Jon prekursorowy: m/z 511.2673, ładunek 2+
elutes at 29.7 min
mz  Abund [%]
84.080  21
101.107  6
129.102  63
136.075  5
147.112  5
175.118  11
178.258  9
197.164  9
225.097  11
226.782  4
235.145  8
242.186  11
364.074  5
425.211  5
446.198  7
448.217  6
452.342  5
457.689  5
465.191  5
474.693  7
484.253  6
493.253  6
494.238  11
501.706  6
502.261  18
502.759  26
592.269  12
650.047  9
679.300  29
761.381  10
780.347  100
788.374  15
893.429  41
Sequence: KLTSGSGSER
ID confidence: 0.99
Other contenders: none close
Theoretical neutral mass: 1020.5200 Da
Bond coverage: 6 of 9
Order not shown by the fragments: G5-S6, G7-E9
Matched peaks: y8 at 780.347, y9 at 893.429, y7 at 679.300, precursor-NH3^2 at 502.759, imm(K-NH3) at 84.080, precursor-H2O^2 at 502.261, y6 at 592.269, y1 at 175.118, b2 at 242.186, b5-H2O^2 at 235.145, y4 at 448.217, a1 at 101.107

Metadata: The sample: organism: Saccharomyces cerevisiae. Cleaved with trypsin. Spectra were acquired by HCD fragmentation.